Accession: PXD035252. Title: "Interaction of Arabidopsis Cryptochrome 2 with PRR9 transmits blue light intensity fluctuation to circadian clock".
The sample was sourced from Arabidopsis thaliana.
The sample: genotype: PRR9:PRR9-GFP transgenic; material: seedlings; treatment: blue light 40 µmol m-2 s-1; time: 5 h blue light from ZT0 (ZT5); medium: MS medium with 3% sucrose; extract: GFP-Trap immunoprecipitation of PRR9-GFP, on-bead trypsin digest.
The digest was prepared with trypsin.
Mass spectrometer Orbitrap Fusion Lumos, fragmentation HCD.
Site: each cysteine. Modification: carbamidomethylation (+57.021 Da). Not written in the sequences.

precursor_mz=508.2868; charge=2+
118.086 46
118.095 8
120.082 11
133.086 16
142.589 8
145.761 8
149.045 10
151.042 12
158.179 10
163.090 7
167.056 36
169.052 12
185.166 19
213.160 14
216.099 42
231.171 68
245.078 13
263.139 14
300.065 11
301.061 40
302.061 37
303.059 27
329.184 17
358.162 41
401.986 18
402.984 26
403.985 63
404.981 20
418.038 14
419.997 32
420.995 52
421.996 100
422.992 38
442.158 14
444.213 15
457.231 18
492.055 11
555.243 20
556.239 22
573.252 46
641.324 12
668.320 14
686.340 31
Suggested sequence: SQIDEIVLV
ID confidence: 99%
Calculated mass: 1014.5597 Da; Precursor mass error: -0.7 ppm; Neutral mass: 1014.559 Da; Order not fixed by the main ion series: S1-Q2
Annotated peaks: 118.086 (y1) | 213.160 (y2-H2O) | 216.099 (b2) | 231.171 (y2) | 329.184 (b3) | 358.162 (int(IDE)) | 444.213 (b4) | 457.231 (int(DEIV)) | 555.243 (b5-H2O) | 556.239 (b5-NH3) | 573.252 (b5) | 668.320 (b6-H2O) | 686.340 (b6)